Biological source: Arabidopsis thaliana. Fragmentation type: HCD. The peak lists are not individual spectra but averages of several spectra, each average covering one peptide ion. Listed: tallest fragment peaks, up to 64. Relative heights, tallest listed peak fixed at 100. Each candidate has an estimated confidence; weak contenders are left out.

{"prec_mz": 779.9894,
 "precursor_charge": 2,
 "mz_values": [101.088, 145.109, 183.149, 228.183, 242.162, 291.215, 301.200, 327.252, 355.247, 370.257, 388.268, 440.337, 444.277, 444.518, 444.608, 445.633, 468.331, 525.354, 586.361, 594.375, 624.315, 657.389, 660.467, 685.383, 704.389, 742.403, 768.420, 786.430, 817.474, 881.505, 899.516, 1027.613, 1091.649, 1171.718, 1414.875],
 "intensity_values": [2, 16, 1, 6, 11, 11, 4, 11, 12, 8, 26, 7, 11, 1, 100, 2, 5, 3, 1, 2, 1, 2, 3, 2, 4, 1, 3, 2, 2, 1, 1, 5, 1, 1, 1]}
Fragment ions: 291.215 (y(1)+) | 388.268 (y(2)+) | 660.467 (y(3)+) | 1091.649 (y(7)+) | 242.162 (b(1)+) | 355.247 (b(2)+) | 468.331 (b(3)+) | 525.354 (b(4)+) | 685.383 (b(5)+) | 786.430 (b(6)+) | 899.516 (b(7)+) | 1171.718 (b(8)+) | 586.361 (b(8)++) | 370.257 (y(2)-H2O+) | 768.420 (b(6)-H2O+) | 881.505 (b(7)-H2O+) | 327.252 (a(2)+) | 440.337 (a(3)+) | 657.389 (a(5)+) | 145.109 (intact tag)
Top candidate: (itraq4)-PLLGC(cam)TIK(itraq4)PK(itraq4)
Reliability: 99%
Not ruled out: none found
PTMs: an iTRAQ 4-plex tag on the N-terminus, carbamidomethylation on C5, an iTRAQ 4-plex tag on K8 and an iTRAQ 4-plex tag on K10
Calculated monoisotopic mass: 1557.9642 Da
Backbone bonds with an ion: 9 of 9
Protein: Ribulose bisphosphate carboxylase large chain (rbcL, O03042)
Protein positions: 168-177
Order not shown by the fragments: none